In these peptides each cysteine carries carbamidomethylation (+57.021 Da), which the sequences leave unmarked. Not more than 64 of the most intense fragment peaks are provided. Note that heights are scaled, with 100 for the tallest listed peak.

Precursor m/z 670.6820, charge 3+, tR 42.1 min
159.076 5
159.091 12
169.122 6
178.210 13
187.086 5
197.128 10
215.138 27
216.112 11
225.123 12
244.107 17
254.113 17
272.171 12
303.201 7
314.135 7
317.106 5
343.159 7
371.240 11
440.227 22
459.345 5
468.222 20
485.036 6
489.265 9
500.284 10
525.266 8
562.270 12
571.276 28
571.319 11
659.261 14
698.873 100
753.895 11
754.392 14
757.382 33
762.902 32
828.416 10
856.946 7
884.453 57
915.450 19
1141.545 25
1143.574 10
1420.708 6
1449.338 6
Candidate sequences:
* ELGWQPRPVEESIAEAAK	strong
PTMs: none | Chemical formula: C89H140N24O29 | Share of listed intensity explained: 51% | Bonds covered: 4 of 17 | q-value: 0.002 | Residues whose order the peaks leave open: E1-L2, G3-W4, P6-I13, A14-K18
Peak annotations: 698.873 is y13(2+), 884.453 is y16(2+), 762.902 is y14(2+), 215.138 is a2, 468.222 is b4-18, 244.107 is int(GW), 754.392 is y14-17(2+), 159.091 is Imm-W, 225.123 is b2-18, 216.112 is int(GW-28), 753.895 is y14-18(2+), 197.128 is int(PV), 489.265 is y5, 343.159 is int(AEAA)

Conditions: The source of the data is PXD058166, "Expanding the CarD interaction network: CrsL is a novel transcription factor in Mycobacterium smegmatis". Species: Mycolicibacterium smegmatis. The sample: material: cells; genotype: wild type (untagged); time: stationary phase (24 h); medium: Middlebrook 7H9 with 0.2% glycerol and 0.05% Tween 80; extract: anti-FLAG immunoprecipitation eluate. Digestion was done with trypsin. For these measurements the instrument was Orbitrap Fusion Lumos and fragmentation was done by HCD.